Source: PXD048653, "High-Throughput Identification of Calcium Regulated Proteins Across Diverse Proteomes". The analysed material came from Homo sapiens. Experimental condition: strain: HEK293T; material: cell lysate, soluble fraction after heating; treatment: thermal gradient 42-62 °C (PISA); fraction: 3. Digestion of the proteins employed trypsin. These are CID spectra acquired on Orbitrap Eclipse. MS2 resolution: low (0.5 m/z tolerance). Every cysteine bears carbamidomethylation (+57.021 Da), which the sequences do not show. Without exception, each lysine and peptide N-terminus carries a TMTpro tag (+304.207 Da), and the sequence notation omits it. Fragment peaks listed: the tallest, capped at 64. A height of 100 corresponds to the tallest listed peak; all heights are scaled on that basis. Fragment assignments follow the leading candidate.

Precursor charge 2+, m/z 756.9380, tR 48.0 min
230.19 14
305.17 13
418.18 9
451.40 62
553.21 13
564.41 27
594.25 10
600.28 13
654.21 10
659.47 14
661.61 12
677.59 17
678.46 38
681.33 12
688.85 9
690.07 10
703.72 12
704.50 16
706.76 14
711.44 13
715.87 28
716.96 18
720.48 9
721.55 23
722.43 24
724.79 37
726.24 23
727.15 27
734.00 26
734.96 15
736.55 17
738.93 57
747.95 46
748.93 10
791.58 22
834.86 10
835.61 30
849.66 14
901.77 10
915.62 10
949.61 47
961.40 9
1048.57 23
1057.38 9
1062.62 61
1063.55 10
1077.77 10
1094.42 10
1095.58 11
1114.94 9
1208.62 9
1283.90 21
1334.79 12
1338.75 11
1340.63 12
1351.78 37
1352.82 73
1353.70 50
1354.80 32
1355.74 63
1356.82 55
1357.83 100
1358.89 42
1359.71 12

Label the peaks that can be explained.
y1 = 451.40, b6 = 1062.62, b5 = 949.61, parent-H2O^2 = 747.95, y3 = 678.46, b4 = 835.61, y2 = 564.41, b3 = 722.43, y6 = 1048.57, y4 = 791.58, b2 = 594.25, b6 M+1 = 1063.55

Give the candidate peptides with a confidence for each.
CEQLNLK 99%

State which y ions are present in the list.
y1, y2, y3, y4 and y6.